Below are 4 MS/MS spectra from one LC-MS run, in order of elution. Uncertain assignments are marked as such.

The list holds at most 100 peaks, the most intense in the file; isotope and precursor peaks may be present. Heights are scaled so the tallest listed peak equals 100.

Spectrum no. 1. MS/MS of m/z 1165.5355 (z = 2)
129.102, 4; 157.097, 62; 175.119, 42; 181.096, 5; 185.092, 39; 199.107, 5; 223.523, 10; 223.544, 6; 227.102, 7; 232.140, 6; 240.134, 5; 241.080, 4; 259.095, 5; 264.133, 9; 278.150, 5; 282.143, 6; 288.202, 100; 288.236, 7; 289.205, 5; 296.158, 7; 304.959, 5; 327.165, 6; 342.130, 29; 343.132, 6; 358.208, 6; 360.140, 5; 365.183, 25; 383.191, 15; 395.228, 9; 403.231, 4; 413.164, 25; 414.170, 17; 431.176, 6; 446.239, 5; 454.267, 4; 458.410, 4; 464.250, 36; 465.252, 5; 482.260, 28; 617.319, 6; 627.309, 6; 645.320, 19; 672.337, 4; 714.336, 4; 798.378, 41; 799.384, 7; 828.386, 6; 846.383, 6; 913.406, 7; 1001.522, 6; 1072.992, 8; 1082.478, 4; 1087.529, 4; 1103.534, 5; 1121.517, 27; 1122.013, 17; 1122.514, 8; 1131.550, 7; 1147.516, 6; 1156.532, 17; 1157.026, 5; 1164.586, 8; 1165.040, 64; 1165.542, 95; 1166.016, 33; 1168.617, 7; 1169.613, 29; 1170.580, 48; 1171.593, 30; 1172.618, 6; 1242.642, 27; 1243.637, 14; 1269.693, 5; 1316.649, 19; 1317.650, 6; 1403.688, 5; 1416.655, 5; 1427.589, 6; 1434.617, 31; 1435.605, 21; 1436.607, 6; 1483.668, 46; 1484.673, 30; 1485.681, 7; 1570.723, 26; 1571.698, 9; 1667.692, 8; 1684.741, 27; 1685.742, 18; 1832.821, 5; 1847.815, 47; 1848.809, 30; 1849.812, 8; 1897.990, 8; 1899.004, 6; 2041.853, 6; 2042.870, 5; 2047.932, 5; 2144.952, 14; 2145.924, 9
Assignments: nothing assigned
Proposed peptides: no peptide assigned

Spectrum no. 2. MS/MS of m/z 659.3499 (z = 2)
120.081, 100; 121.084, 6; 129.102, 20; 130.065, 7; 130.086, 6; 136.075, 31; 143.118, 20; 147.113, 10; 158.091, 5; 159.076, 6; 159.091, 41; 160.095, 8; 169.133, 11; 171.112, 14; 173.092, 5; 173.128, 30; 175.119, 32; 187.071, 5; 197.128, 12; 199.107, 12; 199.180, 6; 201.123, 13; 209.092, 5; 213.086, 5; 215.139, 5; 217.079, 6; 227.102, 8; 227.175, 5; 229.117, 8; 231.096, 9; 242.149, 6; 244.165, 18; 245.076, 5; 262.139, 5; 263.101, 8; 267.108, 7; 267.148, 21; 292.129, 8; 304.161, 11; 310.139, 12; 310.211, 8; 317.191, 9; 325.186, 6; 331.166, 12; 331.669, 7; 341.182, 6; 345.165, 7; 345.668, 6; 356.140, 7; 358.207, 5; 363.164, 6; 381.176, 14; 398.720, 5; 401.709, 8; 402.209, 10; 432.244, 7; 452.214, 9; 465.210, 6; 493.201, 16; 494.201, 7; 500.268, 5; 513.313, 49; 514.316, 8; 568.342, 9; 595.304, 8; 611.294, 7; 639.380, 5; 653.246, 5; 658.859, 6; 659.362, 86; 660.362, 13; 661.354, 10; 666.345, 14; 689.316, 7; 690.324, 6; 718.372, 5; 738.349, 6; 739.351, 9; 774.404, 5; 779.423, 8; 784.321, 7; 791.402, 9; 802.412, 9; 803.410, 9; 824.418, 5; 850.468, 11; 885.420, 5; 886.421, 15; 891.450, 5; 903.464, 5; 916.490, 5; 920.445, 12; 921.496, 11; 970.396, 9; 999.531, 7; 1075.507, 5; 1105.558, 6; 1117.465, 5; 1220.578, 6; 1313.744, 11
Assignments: nothing assigned
Proposed peptides: unassigned

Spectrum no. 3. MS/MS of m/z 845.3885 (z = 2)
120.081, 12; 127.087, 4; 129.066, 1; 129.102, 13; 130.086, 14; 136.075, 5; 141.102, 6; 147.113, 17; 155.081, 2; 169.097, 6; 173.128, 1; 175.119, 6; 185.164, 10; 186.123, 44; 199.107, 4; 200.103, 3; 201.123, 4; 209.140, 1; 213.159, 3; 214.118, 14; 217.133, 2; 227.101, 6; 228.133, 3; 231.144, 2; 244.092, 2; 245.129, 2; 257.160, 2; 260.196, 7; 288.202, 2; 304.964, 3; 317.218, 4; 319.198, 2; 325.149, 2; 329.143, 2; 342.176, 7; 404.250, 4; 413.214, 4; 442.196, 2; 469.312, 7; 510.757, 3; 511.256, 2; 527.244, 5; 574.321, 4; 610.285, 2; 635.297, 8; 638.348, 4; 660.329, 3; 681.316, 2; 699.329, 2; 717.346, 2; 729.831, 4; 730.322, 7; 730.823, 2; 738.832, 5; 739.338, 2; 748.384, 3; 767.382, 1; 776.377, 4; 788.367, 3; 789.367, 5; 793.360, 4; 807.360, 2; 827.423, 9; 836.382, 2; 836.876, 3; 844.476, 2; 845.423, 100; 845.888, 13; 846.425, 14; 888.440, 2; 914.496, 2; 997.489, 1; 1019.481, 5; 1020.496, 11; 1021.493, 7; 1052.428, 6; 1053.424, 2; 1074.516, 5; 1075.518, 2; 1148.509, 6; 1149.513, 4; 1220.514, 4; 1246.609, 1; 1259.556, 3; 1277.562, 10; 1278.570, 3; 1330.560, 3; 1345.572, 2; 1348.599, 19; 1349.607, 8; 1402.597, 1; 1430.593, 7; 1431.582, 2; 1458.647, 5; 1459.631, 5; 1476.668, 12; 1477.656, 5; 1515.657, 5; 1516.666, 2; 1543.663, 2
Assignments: nothing assigned
Proposed peptides: unassigned

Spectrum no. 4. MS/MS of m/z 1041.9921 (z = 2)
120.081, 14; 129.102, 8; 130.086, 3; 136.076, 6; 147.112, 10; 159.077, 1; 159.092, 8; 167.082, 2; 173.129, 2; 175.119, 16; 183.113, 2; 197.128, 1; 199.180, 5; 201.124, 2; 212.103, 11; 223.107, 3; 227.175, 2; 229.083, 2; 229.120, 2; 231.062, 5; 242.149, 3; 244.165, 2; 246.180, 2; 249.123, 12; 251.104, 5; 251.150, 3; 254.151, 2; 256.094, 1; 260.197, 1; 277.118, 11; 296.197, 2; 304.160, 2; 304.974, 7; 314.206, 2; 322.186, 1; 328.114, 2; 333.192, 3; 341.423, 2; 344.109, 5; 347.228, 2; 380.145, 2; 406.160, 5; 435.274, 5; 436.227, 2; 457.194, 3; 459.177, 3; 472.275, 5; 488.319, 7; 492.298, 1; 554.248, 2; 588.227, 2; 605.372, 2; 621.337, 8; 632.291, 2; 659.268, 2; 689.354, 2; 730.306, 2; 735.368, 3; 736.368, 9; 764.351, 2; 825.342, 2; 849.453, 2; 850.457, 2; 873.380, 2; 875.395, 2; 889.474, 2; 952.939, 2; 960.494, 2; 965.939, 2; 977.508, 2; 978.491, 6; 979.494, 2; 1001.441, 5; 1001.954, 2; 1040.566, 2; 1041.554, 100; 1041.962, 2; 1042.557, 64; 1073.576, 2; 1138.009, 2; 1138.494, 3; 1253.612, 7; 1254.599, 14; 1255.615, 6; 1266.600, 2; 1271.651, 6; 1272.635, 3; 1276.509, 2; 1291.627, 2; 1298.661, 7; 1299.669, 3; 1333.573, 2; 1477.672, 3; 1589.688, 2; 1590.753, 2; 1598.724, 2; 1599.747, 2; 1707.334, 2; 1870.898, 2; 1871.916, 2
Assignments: nothing assigned
Proposed peptides: no confident match

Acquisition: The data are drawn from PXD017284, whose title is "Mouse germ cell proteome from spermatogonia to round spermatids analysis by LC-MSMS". Source organism: Mus musculus. Proteomic profiling of mouse male germ cells isolated at nine sub-stages of spermatogenesis, from spermatogonia through meiosis to round spermatids. Each sample's peptides were split into five high-pH fractions and each fraction was analysed three times. The protease here was trypsin. Acquired on Q Exactive HF with HCD.